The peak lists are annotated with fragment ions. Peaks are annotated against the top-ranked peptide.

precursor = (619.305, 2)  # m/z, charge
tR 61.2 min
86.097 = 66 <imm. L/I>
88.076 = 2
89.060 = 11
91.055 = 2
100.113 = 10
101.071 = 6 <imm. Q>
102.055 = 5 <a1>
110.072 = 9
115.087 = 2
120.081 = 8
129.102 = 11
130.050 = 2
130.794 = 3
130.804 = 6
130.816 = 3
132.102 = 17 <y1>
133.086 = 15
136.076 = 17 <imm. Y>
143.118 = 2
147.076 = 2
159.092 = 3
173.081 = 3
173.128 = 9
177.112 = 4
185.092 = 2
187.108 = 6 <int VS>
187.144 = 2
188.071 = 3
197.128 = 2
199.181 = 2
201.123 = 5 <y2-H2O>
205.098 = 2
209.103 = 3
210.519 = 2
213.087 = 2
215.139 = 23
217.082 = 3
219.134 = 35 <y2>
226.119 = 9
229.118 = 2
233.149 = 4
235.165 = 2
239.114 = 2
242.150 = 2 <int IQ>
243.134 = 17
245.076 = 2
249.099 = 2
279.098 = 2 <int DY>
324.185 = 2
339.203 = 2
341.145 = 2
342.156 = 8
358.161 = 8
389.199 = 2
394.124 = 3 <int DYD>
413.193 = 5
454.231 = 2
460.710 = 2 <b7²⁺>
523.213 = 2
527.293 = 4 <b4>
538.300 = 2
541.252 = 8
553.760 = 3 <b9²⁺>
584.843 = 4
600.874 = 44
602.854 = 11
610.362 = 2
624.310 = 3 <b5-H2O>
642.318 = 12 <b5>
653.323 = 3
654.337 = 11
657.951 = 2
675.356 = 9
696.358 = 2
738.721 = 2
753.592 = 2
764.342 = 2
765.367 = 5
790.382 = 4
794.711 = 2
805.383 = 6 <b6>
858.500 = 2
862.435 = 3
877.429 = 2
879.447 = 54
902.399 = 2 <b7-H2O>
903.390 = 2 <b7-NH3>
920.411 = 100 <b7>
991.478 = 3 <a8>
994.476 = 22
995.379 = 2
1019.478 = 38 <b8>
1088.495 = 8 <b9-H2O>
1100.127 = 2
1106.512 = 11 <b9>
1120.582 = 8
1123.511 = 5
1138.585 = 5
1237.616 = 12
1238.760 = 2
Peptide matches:
1. ERIQDYDVSL (0.98)
PTMs: none | Elemental formula: C53H84N14O20 | Bonds covered: 6 of 9 | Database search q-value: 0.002 | Species: Homo sapiens | Precursor neutral mass: 1236.595 Da | Stretches of unproven order: E1-Q4
Looks chimeric with: IEDPQIQAHW (2+, m/z 618.80): y1 205.098, b2 243.134, y2 342.156, b3 358.161, y3 413.193, y4 541.252, y5 654.337, b6 696.358, y7 879.447, y8 994.476, y9 1123.511

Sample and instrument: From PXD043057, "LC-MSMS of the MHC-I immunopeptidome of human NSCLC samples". The biological material was derived from Homo sapiens. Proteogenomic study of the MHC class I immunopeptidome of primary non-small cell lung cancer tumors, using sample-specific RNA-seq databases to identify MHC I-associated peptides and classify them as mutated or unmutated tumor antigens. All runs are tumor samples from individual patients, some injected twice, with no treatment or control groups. Sample details: material: lung tumor tissue; clinical group: non-small cell lung carcinoma; extract: MHC class I immunoprecipitation (W6/32), eluted peptides. Digestion enzyme: none used. Run on orbitrap.